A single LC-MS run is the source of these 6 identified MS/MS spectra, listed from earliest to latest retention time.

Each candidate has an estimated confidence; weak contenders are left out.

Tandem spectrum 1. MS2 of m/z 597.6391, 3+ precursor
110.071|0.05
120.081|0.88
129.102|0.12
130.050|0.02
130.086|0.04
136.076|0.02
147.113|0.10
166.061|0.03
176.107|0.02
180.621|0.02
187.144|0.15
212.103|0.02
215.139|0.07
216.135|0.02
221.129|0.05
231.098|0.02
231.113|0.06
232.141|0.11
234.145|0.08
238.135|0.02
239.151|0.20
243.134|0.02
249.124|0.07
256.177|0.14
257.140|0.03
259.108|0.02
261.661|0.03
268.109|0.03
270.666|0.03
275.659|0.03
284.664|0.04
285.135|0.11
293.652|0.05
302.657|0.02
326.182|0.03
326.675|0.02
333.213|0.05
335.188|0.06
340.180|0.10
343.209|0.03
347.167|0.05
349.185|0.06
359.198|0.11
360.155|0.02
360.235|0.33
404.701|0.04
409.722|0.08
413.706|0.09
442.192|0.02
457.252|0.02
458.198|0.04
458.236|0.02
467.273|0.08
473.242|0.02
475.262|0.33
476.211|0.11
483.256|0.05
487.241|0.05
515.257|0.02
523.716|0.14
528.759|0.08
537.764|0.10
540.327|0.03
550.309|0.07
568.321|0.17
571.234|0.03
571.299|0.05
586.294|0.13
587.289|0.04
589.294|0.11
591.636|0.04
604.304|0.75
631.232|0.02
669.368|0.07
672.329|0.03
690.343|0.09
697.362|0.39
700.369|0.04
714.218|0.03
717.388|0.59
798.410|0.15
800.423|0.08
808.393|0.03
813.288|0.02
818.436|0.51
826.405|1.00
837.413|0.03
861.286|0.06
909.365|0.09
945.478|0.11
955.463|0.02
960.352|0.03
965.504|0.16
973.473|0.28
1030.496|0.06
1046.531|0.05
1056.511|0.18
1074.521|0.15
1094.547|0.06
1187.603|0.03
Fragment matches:
826.405	b7
120.081	b2-NH3²⁺
604.304	y5
717.388	y6
818.436	y7
697.362	b6
360.235	y3
475.262	y4
973.473	b8
239.151	b2-NH3
1056.511	b9-H2O
568.321	b5
965.504	y8
1074.521	b9
798.410	a7
187.144	internal-TL-CO
256.177	b2
586.294	y5-H2O
129.102	y1-H2O
359.198	y6²⁺
945.478	a8
340.180	b6-H2O²⁺
147.113	y1
537.764	b9²⁺
413.706	b7²⁺
800.423	y7-H2O
467.273	b4
528.759	b9-H2O²⁺
409.722	y7²⁺
550.309	b5-H2O
249.124	internal-FT
215.139	internal-TL
669.368	a6
349.185	b6²⁺
231.113	internal-FT-H2O
1094.547	y9
487.241	b8²⁺
483.256	y8²⁺
1046.531	a9
293.652	y5-H2O²⁺
221.129	internal-FT-CO
458.198	internal-EDGR
591.636	precursor-H2O³⁺
130.086	y1-NH3
404.701	b7-H2O²⁺
700.369	y6-NH3
284.664	b5²⁺
571.234	internal-PNTEE
540.327	a5
275.659	b5-H2O²⁺
343.209	y3-NH3
1187.603	b10
808.393	b7-H2O
837.413	y14-H2O²⁺
243.134	internal-LE
442.192	internal-PNTE
302.657	y5²⁺
212.103	internal-PN
180.621	y3²⁺
955.463	b8-H2O
458.236	y4-NH3
238.135	y4²⁺
231.098	internal-TE
457.252	y4-H2O
Plausible peptides:
* VRPNTEEFTLEDGRK	99%
Theoretical neutral mass: 1789.8959 Da | Protein: Adenosylhomocysteinase (ahcY, A0A857DIM0) | Position in protein: 316-330

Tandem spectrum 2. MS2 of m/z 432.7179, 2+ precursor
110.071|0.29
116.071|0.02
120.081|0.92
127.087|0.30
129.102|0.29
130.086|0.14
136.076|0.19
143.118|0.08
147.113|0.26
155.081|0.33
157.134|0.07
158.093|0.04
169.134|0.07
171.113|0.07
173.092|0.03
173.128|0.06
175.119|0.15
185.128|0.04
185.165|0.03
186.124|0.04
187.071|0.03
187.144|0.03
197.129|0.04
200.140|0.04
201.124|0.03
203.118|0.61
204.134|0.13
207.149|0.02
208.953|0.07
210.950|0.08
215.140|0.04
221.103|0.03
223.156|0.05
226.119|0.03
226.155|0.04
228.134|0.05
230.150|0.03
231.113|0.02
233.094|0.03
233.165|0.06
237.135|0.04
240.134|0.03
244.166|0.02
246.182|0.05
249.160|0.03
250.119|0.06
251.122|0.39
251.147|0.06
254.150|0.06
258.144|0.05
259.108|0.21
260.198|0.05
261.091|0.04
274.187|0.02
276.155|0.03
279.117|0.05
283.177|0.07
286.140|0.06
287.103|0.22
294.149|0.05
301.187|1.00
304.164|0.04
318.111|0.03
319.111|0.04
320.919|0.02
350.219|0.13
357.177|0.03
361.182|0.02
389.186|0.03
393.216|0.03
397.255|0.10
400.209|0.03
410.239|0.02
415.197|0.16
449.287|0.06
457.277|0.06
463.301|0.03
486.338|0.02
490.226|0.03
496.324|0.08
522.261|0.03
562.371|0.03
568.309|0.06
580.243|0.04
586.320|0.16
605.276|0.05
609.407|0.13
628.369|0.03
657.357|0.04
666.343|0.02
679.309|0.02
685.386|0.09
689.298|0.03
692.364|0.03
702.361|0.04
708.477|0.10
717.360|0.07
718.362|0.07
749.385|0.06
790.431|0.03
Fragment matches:
301.187	y3
120.081	imm. F
251.122	a2
129.102	y1-H2O
147.113	y1
586.320	y6
130.086	y1-NH3
204.134	y2
283.177	y3-H2O
717.360	y7
457.277	y5
254.150	internal-GVP
286.140	internal-EGV
568.309	y6-H2O
279.117	b2
186.124	y2-H2O
318.111	internal-MEG
Plausible peptides:
* FMEGVPGK	99%
Theoretical neutral mass: 863.4211 Da | Protein: L-aspartate oxidase (nadB, A0A857DDT2) | Position in protein: 277-284
Likely also present: LGGLEVM[+15.9949]K, charge 2, m/z 431.74; its peaks: b2 171.113, b3 228.134, y2 294.149, y3 393.216, y4 522.261, y6 692.364, y7 749.385

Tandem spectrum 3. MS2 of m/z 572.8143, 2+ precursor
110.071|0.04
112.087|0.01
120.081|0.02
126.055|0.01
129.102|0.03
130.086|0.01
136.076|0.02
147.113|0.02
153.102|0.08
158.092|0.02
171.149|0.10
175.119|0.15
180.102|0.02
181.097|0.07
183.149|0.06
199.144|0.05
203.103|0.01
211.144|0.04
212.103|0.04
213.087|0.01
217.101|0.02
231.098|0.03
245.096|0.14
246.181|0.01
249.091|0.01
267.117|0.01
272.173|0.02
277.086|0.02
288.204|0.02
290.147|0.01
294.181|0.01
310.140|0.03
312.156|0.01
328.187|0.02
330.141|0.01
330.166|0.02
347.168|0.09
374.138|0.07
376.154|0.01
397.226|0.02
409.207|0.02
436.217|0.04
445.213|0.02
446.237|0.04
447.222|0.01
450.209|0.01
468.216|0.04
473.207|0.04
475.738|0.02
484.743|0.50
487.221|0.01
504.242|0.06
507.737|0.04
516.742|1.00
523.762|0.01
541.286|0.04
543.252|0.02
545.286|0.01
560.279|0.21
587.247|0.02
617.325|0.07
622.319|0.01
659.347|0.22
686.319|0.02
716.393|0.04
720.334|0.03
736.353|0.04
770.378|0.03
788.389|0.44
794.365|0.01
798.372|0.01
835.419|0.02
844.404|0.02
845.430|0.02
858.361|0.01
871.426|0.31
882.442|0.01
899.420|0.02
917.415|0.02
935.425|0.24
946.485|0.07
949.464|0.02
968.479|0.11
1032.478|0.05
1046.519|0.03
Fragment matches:
171.149	a2
946.485	y9
617.325	y6
504.242	y5
199.144	b2
716.393	y7
129.102	y1-H2O
147.113	y1
845.430	y8
130.086	y1-NH3
447.222	y4
Plausible peptides:
* VVTEVLGGNEK	90%
Theoretical neutral mass: 1143.6136 Da | Protein: UDP-N-acetylglucosamine 2-epimerase (non-hydrolyzing) (GQ588_14350, A0A857DL98) | Position in protein: 258-268
Likely also present: IPM[+15.9949]EVNVGDR, charge 2, m/z 573.28; its peaks: y1 175.119, b2 211.144, y2 290.147, y3 347.168, y4 446.237, b4 487.221, y5 560.279, y6 659.347, y7 788.389, y8 935.425, y9 1032.478

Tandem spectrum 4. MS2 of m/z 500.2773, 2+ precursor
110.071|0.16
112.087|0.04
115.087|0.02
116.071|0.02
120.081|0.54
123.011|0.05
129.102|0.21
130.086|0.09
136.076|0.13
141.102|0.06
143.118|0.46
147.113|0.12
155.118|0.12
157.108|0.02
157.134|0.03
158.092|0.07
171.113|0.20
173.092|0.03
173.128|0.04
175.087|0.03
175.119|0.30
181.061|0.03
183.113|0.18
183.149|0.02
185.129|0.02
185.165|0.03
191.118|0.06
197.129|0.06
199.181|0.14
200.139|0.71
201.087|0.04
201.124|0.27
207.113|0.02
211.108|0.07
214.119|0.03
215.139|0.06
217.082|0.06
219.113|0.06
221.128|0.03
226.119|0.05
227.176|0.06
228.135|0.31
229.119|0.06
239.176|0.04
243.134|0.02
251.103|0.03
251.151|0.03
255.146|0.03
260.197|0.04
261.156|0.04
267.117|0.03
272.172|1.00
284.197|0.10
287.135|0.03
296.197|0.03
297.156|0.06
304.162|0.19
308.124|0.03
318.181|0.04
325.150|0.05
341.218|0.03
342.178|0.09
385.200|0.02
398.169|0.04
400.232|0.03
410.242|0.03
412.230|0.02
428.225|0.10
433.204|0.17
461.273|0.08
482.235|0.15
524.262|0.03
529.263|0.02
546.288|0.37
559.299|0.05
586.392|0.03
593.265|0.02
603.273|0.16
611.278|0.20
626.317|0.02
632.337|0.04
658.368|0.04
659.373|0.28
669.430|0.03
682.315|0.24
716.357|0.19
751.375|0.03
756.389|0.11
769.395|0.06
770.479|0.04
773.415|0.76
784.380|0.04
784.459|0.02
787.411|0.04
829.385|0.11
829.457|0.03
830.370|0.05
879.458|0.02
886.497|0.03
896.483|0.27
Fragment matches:
272.172	y2
143.118	a2
175.119	y1
171.113	b2
716.357	y6
603.273	y5
284.197	b3
158.092	y1-NH3
112.087	imm. R-NH3
255.146	y2-NH3
157.108	y1-H2O
Plausible peptides:
* GIILTDDPR	98%
Theoretical neutral mass: 998.5397 Da | Protein: Homoserine dehydrogenase (GQ588_09135, A0A857DK76) | Position in protein: 56-64
Likely also present: GLFAEGYSR, charge 2, m/z 500.25; its peaks: b3 318.181, y4 482.235, y5 611.278, y6 682.315, y7 829.385

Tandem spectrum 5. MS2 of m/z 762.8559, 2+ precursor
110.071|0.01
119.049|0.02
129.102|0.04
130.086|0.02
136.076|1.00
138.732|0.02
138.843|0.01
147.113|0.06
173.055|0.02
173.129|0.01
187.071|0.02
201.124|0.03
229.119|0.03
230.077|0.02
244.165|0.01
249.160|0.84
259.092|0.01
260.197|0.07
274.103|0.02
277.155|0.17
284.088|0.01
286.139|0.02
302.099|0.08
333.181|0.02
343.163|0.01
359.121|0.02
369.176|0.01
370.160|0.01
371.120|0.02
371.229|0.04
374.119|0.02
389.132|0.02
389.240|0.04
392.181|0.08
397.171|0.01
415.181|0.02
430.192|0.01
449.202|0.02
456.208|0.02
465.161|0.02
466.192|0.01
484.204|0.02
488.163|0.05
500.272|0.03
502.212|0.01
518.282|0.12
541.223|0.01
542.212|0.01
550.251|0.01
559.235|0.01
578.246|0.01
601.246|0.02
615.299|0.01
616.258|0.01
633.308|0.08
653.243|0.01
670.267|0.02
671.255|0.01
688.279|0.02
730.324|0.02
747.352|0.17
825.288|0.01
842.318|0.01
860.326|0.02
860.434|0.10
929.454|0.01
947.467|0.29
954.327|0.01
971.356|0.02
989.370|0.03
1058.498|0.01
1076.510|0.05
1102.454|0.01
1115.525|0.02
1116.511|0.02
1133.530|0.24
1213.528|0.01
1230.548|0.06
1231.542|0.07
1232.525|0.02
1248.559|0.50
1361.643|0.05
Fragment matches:
136.076	imm. Y
249.160	a2
1248.559	y11
947.467	y8
1133.530	y10
277.155	b2
747.352	y6
518.282	y4
860.434	y7
633.308	y5
302.099	internal-DGE
392.181	b3
260.197	y2
1231.542	y11-NH3
147.113	y1
1230.548	y11-H2O
1076.510	y9
1361.643	y12
488.163	internal-NDEE
389.240	y3
129.102	y1-H2O
371.229	y3-H2O
500.272	y4-H2O
229.119	internal-LD
201.124	internal-SL
173.055	internal-DG
130.086	y1-NH3
187.071	internal-GE
730.324	y6-NH3
274.103	internal-GES
359.121	internal-NDE
415.181	internal-LDGE
449.202	b4
389.132	internal-DGES
1115.525	y10-H2O
1116.511	y10-NH3
230.077	internal-ND
374.119	internal-DEE
286.139	internal-LDG
615.299	y5-H2O
1058.498	y9-H2O
430.192	internal-SLND
929.454	y8-H2O
578.246	b5
550.251	a5
343.163	internal-LND
259.092	internal-EE
173.129	internal-SL-CO
284.088	internal-DGE-H2O
Plausible peptides:
* YLDGESLNDEELK	99%
Theoretical neutral mass: 1523.6991 Da | Protein: Elongation factor G (GQ588_08695, A0A857DHC2) | Position in protein: 213-225

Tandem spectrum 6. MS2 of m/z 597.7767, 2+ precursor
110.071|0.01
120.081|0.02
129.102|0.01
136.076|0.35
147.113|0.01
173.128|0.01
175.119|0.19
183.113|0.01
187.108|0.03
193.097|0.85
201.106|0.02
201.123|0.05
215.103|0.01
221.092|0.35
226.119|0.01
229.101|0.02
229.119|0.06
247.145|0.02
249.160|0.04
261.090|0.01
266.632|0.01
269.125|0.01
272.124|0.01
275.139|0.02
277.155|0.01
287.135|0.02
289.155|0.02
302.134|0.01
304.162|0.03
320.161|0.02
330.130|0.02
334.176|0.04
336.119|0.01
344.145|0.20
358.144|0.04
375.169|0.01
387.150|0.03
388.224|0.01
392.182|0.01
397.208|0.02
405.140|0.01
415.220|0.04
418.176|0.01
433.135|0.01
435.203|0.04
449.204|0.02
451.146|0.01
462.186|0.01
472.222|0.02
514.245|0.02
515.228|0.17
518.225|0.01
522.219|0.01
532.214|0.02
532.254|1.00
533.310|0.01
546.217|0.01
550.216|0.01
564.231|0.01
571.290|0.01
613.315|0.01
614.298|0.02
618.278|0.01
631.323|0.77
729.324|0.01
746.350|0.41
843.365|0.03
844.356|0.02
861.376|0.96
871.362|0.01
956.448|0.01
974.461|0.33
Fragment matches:
532.254	y4
861.376	y7
193.097	a2
631.323	y5
746.350	y6
136.076	imm. Y
221.092	b2
974.461	y8
344.145	internal-IDD
175.119	y1
515.228	y4-NH3
229.119	internal-ID
201.123	internal-ID-CO
249.160	internal-YI-CO
334.176	b3
435.203	y3
358.144	internal-PME
304.162	y2
843.365	y7-H2O
187.108	internal-DV-CO
449.204	b4
614.298	y5-NH3
287.135	y2-NH3
201.106	internal-PM-CO
844.356	y7-NH3
229.101	internal-PM
330.130	internal-DDV
514.245	y4-H2O
564.231	b5
418.176	y3-NH3
956.448	y8-H2O
392.182	internal-YID
261.090	internal-ME
546.217	b5-H2O
613.315	y5-H2O
277.155	internal-YI
215.103	internal-DV
729.324	y6-NH3
Plausible peptides:
* GYIDDVPMER	99%
Theoretical neutral mass: 1193.5387 Da | Protein: ATP synthase subunit alpha (atpA, A0A857DK31) | Position in protein: 443-452

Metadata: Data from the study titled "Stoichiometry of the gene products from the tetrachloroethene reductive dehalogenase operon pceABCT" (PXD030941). The specimen is from Dehalobacter restrictus. Sonication lysis, ultracentrifugation into soluble and membrane fractions, RapiGest, reduction/alkylation, Trypsin/LysC digestion, C18 stage tip; nanoLC C18 150 min gradient on Orbitrap Exploris 480, DDA top10 HCD. Cleaved with trypsin. The fragmentation method was HCD, and the measurements were made on Orbitrap Exploris 480.